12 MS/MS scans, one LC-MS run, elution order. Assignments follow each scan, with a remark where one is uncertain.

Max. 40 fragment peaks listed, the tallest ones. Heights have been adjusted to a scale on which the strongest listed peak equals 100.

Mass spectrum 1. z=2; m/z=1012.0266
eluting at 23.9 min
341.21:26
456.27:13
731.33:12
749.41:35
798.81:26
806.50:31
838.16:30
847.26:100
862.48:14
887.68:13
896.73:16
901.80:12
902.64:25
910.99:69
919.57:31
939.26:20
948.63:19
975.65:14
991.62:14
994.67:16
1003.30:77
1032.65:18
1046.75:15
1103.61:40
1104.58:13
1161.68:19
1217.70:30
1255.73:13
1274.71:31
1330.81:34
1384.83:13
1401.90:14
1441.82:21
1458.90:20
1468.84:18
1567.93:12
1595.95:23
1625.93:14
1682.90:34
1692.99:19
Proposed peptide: SDKPHQNLAIIGH[Carbamidomethyl]VDHGK 65%; alternatively SDKPHQNLAIIGHVD[Carbamidomethyl]HGK 10%
Interpreted peaks (first sequence): y3 341.21; y4 456.27; y6 749.41; y14(2+) 798.81; y7 806.50; y15-H2O(2+) 838.16; y15(2+) 847.26; y8 919.57; b17(2+) 939.26; b9 991.62; parent-H2O(2+) 1003.30; y9 1032.65; y10 1103.61; b11 1217.70; b12 1274.71; y12 1330.81; y13-NH3 1441.82; y13 1458.90; b13 1468.84; b14 1567.93; y14 1595.95; b15 1682.90; y15 1692.99

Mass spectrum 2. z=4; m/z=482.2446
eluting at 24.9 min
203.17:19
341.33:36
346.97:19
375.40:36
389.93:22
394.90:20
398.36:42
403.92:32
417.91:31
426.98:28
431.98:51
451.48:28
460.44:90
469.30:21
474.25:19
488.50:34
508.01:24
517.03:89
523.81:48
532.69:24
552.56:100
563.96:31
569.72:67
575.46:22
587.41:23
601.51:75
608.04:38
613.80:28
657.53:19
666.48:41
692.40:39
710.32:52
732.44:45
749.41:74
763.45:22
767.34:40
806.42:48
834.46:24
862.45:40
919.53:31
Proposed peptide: SDQH[Carbamidomethyl]QNLAIIGHVDHGK 35%; alternatively [Carbamidomethyl]-SDQHQNLAIIGHVDHGK 15%; alternatively SD[Carbamidomethyl]QHQNLAIIGHVDHGK 15%
Interpreted peaks (first sequence): b2 203.17; y3 341.33; y6(2+) 346.97; y8(2+) 431.98; y9(2+) 488.50; y10(2+) 523.81; b9(2+) or y14(3+) 532.69; y16(3+) 613.80; y6 692.40; y7 749.41; b6 767.34; y8 or y15(2+) 862.45

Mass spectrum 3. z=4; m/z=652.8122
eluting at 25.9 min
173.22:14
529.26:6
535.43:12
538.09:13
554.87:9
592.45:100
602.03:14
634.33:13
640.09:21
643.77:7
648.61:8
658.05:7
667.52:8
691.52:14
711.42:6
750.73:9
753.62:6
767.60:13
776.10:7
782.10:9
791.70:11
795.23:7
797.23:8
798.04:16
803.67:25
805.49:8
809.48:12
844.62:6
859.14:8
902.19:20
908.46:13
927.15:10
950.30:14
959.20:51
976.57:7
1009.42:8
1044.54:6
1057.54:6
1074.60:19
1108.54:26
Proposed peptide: TVEM[Oxidation]HHEEVPKAEPGDNVGFNVR isolated at M+1 98%
Interpreted peaks: a2 173.22; y4 535.43; y10(2+) 538.09; b9(2+) 554.87; y5 592.45; b17(3+) 640.09; b11(2+) 667.52; y6 691.52; y19(3+) 711.42; y14(2+) 750.73; b13(2+) 767.60; y7 805.49; b15(2+) 844.62; b16(2+) 902.19; b17(2+) 959.20; b8 1009.42; y10 1074.60; b9 1108.54

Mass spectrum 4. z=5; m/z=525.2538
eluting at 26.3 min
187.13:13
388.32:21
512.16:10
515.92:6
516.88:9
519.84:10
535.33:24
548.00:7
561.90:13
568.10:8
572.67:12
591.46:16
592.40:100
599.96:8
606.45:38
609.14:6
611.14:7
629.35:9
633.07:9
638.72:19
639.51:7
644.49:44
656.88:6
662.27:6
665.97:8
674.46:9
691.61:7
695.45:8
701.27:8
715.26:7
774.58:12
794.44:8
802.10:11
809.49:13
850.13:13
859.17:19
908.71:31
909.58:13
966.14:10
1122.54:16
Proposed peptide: TIEM[Oxidation]HHEEVPKAEPGDNVGFNVR isolated at M+1 90%
Interpreted peaks: a2 187.13; y3 388.32; b8(2+) 512.16; b13(3+) 516.88; y4 535.33; b9(2+) 561.90; b15(3+) 568.10; y5 592.40; b16(3+) 606.45; b17(3+) 644.49; b11(2+) or y6-NH3 674.46; y6 691.61; b13(2+) 774.58; b16(2+) 908.71; b17(2+) 966.14; b9 1122.54

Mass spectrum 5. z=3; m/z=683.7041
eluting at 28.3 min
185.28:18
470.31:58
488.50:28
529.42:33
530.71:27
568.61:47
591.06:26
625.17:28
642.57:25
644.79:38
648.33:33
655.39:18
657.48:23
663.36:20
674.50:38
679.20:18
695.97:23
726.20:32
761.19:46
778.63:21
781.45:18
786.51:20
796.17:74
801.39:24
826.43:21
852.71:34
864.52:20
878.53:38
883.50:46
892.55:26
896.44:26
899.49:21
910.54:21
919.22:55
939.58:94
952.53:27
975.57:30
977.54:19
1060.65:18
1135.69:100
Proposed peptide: IVE[Carbamidomethyl]EASDIPVPANKPVTGR 20%; alternatively IVEE[Carbamidomethyl]ASDIPVPANKPVTGR 15%
Interpreted peaks (first sequence): a2 185.28; y9(2+) 470.31; y5 529.42; y11(2+) 568.61; y12(2+) 625.17; y6 657.48; y14(2+) 726.20; b14(2+) 761.19; b7 801.39; y16(2+) 826.43; b8-H2O 896.44; y17(2+) 919.22; y9 939.58; y11 1135.69

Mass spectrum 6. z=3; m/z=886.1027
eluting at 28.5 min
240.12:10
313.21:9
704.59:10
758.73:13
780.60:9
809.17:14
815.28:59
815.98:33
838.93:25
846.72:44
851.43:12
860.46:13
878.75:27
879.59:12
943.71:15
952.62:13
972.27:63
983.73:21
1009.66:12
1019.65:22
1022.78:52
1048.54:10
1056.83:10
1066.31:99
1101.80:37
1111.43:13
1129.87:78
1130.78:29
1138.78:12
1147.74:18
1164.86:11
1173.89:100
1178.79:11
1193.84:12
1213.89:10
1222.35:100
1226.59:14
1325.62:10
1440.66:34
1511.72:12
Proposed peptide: AAAPSGASTGEYE[Carbamidomethyl]AVERPPGEAIAAAR 20%; alternatively AAAPSGASTGEYEAVERPPGE[Carbamidomethyl]AIAAAR 10%; alternatively AAAPSGASTGEYEAVE[Carbamidomethyl]RPPGEAIAAAR 5%
Interpreted peaks (first sequence): y14(2+) 704.59; y24(3+) 815.28; y25(3+) 838.93; y16(2+) 878.75; y17(2+) 943.71; y10 952.62; y18(2+) 972.27; y19(2+) 1022.78; y20(2+) 1066.31; y21(2+) 1101.80; y22(2+) 1129.87; y23(2+) 1173.89; y24(2+) 1222.35

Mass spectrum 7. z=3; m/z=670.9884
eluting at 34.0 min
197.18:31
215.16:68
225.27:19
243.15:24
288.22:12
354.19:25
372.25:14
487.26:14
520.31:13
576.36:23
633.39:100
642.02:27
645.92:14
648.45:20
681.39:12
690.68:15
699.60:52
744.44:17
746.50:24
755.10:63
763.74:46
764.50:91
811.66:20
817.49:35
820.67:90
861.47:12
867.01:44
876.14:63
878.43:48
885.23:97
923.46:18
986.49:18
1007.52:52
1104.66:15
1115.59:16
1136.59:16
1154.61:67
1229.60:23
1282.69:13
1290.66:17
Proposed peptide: none found

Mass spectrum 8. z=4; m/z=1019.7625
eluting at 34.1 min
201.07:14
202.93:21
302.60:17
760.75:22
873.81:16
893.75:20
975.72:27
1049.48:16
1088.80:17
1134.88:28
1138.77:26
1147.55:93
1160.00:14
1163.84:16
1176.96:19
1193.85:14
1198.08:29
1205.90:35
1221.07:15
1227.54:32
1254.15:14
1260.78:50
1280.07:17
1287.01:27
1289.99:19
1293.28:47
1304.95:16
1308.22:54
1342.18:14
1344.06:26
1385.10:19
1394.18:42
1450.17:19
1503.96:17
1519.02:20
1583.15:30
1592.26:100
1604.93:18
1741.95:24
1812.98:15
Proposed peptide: AQVVVMQHPSVITAGYTPVFHAHTAQ[Deamidated]VAC[Carbamidomethyl]TIEEINQK 85%
Interpreted peaks: y6 760.75; y7 873.81; b8 893.75; y9 1134.88; y20-H2O(2+) 1138.77; y20(2+) 1147.55; b11 1176.96; y10 1205.90; y22(2+) 1280.07; b24(2+) or y11-H2O 1287.01; b12 1289.99; y35(3+) 1293.28; y11 1304.95; y23(2+) 1308.22; y24(2+) 1344.06; y25(2+) 1394.18; b15 1519.02; y29(2+) 1592.26

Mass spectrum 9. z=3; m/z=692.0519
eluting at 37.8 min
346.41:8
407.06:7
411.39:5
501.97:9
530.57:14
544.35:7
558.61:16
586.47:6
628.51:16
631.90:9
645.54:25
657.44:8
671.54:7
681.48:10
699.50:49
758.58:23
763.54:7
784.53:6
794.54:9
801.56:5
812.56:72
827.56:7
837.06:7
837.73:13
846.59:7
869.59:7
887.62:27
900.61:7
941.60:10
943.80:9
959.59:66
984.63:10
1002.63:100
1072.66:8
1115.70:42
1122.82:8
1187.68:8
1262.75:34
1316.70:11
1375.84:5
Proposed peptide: not identified

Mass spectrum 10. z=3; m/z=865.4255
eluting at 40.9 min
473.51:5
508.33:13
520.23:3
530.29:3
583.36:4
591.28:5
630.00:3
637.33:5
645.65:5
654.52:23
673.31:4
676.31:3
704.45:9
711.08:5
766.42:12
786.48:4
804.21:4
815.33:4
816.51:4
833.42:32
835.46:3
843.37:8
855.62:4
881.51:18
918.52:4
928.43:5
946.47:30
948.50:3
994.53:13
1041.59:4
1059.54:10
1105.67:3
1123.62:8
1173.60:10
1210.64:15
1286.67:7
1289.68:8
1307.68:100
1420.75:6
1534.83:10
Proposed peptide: C[Carbamidomethyl]PFDAIEIINLPSELDEEPVHR isolated at M+1 99%
Interpreted peaks: y4 508.33; b4 520.23; b9(2+) 530.29; b5 591.28; y5 637.33; y11(2+) 654.52; a6 676.31; b6 704.45; y12(2+) 711.08; y6 766.42; b7 833.42; y7 881.51; a8 918.52; b8-H2O 928.43; b8 946.47; y8 994.53; b9-H2O 1041.59; b9 1059.54; y9-H2O 1105.67; y9 1123.62; b10 1173.60; y10 1210.64; b11 1286.67; y11-H2O 1289.68; y11 1307.68; y12 1420.75; y13 1534.83

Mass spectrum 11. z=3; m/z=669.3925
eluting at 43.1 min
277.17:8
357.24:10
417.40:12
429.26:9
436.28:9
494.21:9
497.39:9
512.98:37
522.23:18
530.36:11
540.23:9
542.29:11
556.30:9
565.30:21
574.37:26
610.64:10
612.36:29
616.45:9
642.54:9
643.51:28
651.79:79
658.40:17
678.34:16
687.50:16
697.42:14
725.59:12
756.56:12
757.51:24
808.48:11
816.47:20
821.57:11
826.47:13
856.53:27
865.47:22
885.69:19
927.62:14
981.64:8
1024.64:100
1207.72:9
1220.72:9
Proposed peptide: [Carbamidomethyl]-VVLQDLTGVPAVVDLAALR 70%
Interpreted peaks: b4 497.39; y10(2+) 512.98; b10(2+) 540.23; b5 612.36; b12-H2O(2+) 616.45; y6 658.40; a6 697.42; y7 757.51; b7-H2O 808.48; b7 826.47; y8 856.53; b8-H2O 865.47; y9 927.62; y10 1024.64

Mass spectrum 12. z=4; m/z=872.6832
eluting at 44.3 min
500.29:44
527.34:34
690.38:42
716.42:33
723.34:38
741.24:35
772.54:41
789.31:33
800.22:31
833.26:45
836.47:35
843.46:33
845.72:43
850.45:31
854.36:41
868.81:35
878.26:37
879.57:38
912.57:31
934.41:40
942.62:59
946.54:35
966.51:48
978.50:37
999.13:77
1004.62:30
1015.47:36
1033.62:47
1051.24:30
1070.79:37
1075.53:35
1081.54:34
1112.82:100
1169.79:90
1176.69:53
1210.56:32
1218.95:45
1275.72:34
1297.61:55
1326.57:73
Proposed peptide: AFASGM[Oxidation]AAINTVLNLLEAGDHVVTGNDVYGGTHR isolated at M+1 90%
Interpreted peaks: y5 527.34; y6 690.38; b8 723.34; y7 789.31; b9 836.47; y17(2+) 878.26; y18(2+) 942.62; y19(2+) 999.13; y10 1075.53; y21(2+) 1112.82; y11 1176.69; y23(2+) 1218.95; y12 1275.72; y25(2+) 1326.57

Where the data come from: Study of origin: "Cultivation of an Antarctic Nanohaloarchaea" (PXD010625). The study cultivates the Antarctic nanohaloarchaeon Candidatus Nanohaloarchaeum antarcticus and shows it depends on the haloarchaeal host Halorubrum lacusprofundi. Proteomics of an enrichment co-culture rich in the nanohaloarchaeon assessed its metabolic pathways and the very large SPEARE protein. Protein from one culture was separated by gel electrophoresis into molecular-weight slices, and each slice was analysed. Sample details: run type: fraction series; organism: Candidatus Nanohaloarchaeum antarcticus with Halorubrum lacusprofundi (enrichment co-culture); material: cells (whole cell protein extract); extract: SDS-PAGE gel slice, in-gel trypsin digest; fraction: gel slice 52-95 kDa. Protease: trypsin. The experiment used Orbitrap Fusion Lumos as its mass spectrometer. Low-resolution MS/MS; allow 0.5 m/z on fragment masses.